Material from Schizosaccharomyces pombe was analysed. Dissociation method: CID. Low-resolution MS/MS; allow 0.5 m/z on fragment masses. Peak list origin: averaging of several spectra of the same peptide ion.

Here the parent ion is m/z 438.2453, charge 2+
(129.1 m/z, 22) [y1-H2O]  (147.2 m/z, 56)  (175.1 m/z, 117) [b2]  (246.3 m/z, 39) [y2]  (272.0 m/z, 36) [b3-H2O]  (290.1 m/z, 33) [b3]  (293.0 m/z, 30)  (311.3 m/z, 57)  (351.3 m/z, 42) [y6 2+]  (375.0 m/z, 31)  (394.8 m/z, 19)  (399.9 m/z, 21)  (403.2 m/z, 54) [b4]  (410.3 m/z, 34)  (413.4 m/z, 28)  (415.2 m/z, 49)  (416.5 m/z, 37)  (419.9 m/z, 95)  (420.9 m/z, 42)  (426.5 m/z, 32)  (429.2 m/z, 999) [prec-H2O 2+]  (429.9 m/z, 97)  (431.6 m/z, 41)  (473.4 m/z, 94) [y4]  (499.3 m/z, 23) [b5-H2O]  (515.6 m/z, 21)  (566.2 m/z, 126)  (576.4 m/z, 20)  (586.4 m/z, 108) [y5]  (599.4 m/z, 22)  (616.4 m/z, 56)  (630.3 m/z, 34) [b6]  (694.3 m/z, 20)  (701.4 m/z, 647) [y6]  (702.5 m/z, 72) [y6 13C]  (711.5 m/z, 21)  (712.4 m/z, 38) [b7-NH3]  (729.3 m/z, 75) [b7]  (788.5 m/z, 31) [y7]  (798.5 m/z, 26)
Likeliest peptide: SSDINIVK (confidence 99%)
PTMs: none
Elemental formula: C37H66N10O14
Calculated monoisotopic mass: 874.4760 Da
Protein match: DNA topoisomerase 2 (top2, P08096)
Protein positions: 1285-1292
Protein's organism: Schizosaccharomyces pombe
Order not shown by the fragments: N5-I6